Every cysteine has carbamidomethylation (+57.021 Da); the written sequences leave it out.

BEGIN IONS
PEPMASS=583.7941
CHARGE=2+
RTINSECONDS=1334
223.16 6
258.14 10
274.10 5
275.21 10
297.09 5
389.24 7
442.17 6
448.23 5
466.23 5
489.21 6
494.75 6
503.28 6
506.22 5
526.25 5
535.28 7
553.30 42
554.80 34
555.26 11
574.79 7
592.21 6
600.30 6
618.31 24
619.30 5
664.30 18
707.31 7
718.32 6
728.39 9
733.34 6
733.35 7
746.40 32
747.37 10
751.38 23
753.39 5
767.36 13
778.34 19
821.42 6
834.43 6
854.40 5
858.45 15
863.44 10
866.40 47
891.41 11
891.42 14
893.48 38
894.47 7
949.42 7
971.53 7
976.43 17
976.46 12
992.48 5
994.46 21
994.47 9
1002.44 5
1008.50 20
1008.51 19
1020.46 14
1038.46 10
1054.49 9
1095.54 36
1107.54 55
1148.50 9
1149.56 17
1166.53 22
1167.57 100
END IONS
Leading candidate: ASDFKDNLEK
Confidence: 0.99
Mods: none | Molecular formula: C50H79N13O19 | Mass error: +10.4 ppm | Share of listed intensity explained: 29% | Neutral mass: 1165.574 Da
Assignments: 389.24 (y3) | 503.28 (y4) | 618.31 (y5) | 746.40 (y6) | 893.48 (y7) | 1008.50 (y8) | 1095.54 (y9) | 274.10 (b3) | 664.30 (b6) | 778.34 (b7) | 891.42 (b8) | 1020.46 (b9) | 258.14 (y2-H2O) | 600.30 (y5-H2O) | 728.39 (y6-H2O) | 1002.44 (b9-H2O) | 574.79 (precursor-H2O++) | 506.22 (internal DFKD)

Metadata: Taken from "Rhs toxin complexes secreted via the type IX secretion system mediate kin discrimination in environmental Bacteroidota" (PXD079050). This one is from Chryseobacterium nematophagum. Conditions of this sample: material: culture supernatant (secreted proteins); time: overnight culture; extract: TCA precipitation. Proteolysis: trypsin. The instrument used was timsTOF HT.